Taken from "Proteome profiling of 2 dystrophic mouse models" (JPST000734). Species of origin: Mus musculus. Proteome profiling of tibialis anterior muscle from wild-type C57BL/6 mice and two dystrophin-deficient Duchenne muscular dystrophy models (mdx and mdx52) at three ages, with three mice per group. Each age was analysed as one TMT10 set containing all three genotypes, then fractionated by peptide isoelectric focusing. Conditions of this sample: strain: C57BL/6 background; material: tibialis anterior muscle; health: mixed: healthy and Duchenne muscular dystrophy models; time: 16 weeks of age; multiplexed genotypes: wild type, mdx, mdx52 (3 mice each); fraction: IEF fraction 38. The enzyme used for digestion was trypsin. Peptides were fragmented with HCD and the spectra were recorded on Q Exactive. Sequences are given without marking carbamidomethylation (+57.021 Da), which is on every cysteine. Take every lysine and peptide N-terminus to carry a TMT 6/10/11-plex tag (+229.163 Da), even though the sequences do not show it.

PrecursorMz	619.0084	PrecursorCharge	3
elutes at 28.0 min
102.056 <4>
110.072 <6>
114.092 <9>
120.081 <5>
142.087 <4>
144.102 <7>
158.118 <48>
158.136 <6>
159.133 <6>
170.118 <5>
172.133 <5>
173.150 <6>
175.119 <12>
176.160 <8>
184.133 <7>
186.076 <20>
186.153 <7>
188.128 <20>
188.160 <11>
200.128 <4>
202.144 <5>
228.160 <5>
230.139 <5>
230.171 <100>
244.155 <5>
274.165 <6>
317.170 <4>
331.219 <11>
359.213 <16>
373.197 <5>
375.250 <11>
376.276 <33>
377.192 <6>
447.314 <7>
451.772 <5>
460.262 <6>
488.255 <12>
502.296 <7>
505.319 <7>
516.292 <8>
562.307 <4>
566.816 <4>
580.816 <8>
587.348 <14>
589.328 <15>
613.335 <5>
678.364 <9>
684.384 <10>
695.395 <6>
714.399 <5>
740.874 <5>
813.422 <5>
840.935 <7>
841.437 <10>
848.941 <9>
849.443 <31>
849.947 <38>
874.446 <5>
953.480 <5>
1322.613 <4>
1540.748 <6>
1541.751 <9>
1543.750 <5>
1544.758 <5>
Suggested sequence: EEGKEEW(+3.99)EK (90%)
PTMs: oxidation to kynurenine on W7
Theoretical neutral mass: 1853.9979 Da
Precursor error: +2.9 ppm
Explained intensity: 36%
Bonds covered: 7 of 8
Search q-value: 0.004
Taxon: Mus musculus
Measured neutral mass: 1854.003 Da
Assignments: imm. E 102.056, tag ion 230.171, y(2)-H2O^2+ 244.155, a(1) 331.219, b(1) 359.213, y(1) 376.276, b(4)^2+ 451.772, a(2) 460.262, b(2) 488.255, y(2) 505.319, b(5)^2+ 516.292, b(6)^2+ 580.816, precursor-NH3^3+ 613.335, y(3)-NH3 678.364, y(7)^2+ 684.384, y(3) 695.395, y(5) 953.480